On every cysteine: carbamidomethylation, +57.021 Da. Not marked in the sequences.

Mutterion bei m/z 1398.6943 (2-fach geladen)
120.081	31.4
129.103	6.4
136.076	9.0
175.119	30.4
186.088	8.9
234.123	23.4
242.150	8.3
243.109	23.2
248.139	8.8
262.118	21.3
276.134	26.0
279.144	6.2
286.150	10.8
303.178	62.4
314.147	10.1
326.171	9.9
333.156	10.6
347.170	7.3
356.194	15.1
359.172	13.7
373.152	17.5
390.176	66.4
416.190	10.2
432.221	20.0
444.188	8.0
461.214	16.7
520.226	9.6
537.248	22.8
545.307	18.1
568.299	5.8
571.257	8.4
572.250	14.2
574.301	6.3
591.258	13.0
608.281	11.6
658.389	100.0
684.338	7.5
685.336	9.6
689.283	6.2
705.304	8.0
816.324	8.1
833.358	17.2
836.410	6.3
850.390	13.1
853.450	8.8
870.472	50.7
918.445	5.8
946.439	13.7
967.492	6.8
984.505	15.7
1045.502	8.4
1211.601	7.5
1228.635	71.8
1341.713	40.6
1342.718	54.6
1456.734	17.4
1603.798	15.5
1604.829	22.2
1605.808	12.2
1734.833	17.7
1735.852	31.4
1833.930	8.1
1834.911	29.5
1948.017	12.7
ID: NFQFANQLVMFDLPFNPDLLEQR
Match confidence: confident, 99%
Molecular formula: C129H190N32O36S
Precursor error: -0.0 ppm
Share of listed intensity explained: 83%
Backbone bonds with an ion: 18 of 22
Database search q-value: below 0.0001
Taxon: Proteus mirabilis
Observed mass: 2795.374 Da
Marked peaks: F immonium at 120.081; y1 at 175.119; AN internal at 186.088; a2 at 234.123; QL internal at 242.150; NQ internal at 243.109; FQ-CO internal at 248.139; b2 at 262.118; FQ internal at 276.134; y2-NH3 at 286.150; y2 at 303.178; ANQ internal at 314.147; DLP internal at 326.171; FAN internal at 333.156; QFA internal at 347.170; NQL internal at 356.194; PFN internal at 359.172; b3-NH3 at 373.152; b3 at 390.176; y3 at 432.221; QFAN internal at 461.214; b4-NH3 at 520.226; b4 at 537.248; y4 at 545.307; PDLLE internal at 568.299; b5-NH3 at 591.258; b5 at 608.281; y5 at 658.389; PFNPDL internal at 684.338; b6-NH3 at 705.304; b7-NH3 at 833.358; b7 at 850.390; y7-NH3 at 853.450; y7 at 870.472; b8-NH3 at 946.439; y8-NH3 at 967.492; y8 at 984.505; b9-NH3 at 1045.502; y10-NH3 at 1211.601; y10 at 1228.635; y11 at 1341.713; y11 M+1 at 1342.718; y12 at 1456.734; y13 at 1603.798; y14 at 1734.833; y15 at 1833.930

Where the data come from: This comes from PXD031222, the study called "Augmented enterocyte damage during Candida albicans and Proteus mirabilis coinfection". Species in the dataset: Candida albicans and Proteus mirabilis HI4320. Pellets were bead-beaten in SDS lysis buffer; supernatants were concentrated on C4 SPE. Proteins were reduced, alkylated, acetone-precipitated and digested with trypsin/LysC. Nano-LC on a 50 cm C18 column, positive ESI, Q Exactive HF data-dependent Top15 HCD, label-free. The sample: strain: HI4320; medium: KBM cell culture medium; treatment: none (unconditioned medium); time: 5 h. Digested with trypsin. MS/MS acquired on Q Exactive HF.